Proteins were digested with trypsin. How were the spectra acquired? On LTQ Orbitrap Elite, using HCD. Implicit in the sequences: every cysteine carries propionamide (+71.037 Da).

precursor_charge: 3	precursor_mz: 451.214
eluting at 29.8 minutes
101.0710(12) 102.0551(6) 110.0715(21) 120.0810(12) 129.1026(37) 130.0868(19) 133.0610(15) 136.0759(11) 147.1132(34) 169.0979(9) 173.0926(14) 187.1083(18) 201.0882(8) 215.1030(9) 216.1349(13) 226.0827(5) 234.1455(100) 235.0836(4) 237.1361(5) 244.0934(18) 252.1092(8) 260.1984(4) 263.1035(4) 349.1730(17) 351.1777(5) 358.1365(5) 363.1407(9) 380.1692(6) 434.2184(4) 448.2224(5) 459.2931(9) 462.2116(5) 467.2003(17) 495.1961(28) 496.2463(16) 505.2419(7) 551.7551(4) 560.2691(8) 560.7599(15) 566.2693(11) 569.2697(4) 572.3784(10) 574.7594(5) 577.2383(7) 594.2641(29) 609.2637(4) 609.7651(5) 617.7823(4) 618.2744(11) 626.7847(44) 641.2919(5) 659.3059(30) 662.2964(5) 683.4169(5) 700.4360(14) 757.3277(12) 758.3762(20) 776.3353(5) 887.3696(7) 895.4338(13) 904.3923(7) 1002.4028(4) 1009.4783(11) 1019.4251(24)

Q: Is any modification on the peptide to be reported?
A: No modifications to list.

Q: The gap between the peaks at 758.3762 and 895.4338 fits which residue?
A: The two peaks differ by 137.0576; this matches histidine (H), residue mass 137.0589.

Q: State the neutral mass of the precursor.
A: Take the m/z, subtract 1.00728, multiply what remains by 3, and you get 1350.620 Da.

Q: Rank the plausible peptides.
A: VDQNHVYFDSK (firm, 99%)

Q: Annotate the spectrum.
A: 234.1455 y2, 626.7847 y10 2+, 129.1026 y1-H2O, 147.1132 y1, 659.3059 y5, 594.2641 b5, 495.1961 int(DQNH), 110.0715 Imm-H, 758.3762 y6, 130.0868 y1-NH3, 244.0934 int(DQ), 187.1083 a2, 349.1730 y3, 496.2463 y4, 560.7599 y9-NH3 2+, 216.1349 y2-H2O, 895.4338 y7, 120.0810 Imm-F, 101.0710 Imm-Q, 618.2744 y10-NH3 2+, 566.2693 a5, 1009.4783 y8, 136.0759 Imm-Y, 215.1030 b2, 560.2691 y9-H2O 2+, 252.1092 int(NH), 505.2419 y8 2+, 577.2383 b5-NH3, 380.1692 int(QNH), 448.2224 y7 2+, 351.1777 int(NHV), 358.1365 int(DQN), 237.1361 int(HV), 641.2919 y5-H2O, 569.2697 y9 2+, 263.1035 int(FD), 617.7823 y10-H2O 2+

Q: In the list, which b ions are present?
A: b2 and b5.